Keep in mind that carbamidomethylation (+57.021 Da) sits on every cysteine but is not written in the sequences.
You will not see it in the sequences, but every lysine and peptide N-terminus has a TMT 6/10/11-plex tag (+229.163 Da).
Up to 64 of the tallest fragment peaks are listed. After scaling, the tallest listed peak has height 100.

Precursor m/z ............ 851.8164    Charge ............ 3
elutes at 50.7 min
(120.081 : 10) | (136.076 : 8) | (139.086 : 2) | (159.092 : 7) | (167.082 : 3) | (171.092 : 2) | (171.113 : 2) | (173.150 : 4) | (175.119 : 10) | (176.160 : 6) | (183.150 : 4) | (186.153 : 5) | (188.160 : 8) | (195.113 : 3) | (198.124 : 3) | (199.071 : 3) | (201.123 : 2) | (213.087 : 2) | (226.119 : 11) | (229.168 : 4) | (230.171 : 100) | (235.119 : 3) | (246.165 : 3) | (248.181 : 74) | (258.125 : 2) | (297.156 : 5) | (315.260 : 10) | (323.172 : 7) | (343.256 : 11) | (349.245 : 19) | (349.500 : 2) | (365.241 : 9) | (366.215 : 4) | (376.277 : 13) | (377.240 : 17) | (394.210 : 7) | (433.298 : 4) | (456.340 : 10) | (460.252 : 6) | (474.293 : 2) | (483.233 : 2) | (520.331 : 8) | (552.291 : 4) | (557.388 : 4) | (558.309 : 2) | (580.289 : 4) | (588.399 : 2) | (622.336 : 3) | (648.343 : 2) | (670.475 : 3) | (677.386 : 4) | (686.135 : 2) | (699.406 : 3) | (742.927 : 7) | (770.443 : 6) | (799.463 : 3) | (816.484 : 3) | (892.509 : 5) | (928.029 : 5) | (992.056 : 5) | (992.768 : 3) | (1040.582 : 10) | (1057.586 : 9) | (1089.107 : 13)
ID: FPPQAWLSALRPSGPAQSGK, near certain, 99%
Chemical formula: C112[13C]8H187N29[15N]2O30
Theoretical neutral mass: 2552.4269 Da
Share of listed intensity explained: 55%
From protein: Phosphopantothenate--cysteine ligase (Ppcs, D4A6X7)
Protein's organism: Rattus norvegicus
Order not fixed by the main ion series: S8-R11, P12-G14, P15-Q17
Fragment annotation: 120.081 is imm. F, 159.092 is imm. W, 226.119 is int GPA, 230.171 is whole tag, 297.156 is int PQA, 323.172 is int PPQ, 349.245 is a1, 376.277 is y1, 377.240 is b1, 394.210 is int PPQA, 433.298 is y2, 474.293 is b2, 483.233 is int PQAW, 520.331 is y3, 580.289 is int PPQAW, 699.406 is b4, 742.927 is y13 2+, 770.443 is b5, 799.463 is y14 2+, 816.484 is y6, 892.509 is y15 2+, 928.029 is y16 2+, 992.056 is y17 2+, 1040.582 is y18 2+, 1057.586 is y9, 1089.107 is y19 2+

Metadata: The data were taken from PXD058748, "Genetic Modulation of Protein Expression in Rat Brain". The analysed material came from Rattus norvegicus. Sample details: material: whole brain. The digest was prepared with trypsin. Which instrument and fragmentation? Orbitrap Fusion and HCD.